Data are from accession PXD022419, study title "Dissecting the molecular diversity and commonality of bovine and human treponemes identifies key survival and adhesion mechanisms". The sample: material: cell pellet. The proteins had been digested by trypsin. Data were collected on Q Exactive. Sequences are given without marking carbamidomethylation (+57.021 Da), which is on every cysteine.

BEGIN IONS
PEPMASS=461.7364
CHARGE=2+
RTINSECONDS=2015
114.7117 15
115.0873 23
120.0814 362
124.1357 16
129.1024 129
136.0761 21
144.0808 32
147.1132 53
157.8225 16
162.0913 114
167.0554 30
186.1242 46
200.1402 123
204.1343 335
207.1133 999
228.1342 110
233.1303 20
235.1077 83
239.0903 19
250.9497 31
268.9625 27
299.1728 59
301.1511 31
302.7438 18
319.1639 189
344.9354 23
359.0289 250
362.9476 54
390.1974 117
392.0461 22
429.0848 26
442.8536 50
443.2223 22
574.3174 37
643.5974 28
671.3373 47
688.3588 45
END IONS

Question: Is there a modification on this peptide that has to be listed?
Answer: No, nothing to report.

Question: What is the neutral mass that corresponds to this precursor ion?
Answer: From (m/z − 1.00728) × 2 we get 921.458 Da.

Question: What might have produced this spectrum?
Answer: SFNIAADGK, confident

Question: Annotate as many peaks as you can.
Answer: 120.0814 is Imm-F, 129.1024 is y1-H2O, 147.1132 is y1, 186.1242 is y2-H2O, 200.1402 is internal NI-CO, 204.1343 is y2, 207.1133 is a2, 228.1342 is internal NI, 235.1077 is b2, 299.1728 is internal NIA, 301.1511 is y3-H2O, 319.1639 is y3, 390.1974 is y4, 443.2223 is y5-H2O, 574.3174 is y6, 671.3373 is y7-NH3, 688.3588 is y7

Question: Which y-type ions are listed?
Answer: y1, y2, y3, y4, y6 and y7.

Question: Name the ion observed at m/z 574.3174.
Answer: The peak at m/z 574.3174 is the ion y6, which here means the last 6 residues (IAADGK), charge 1+.

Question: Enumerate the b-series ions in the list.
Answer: b2.

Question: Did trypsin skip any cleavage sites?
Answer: The peptide contains none.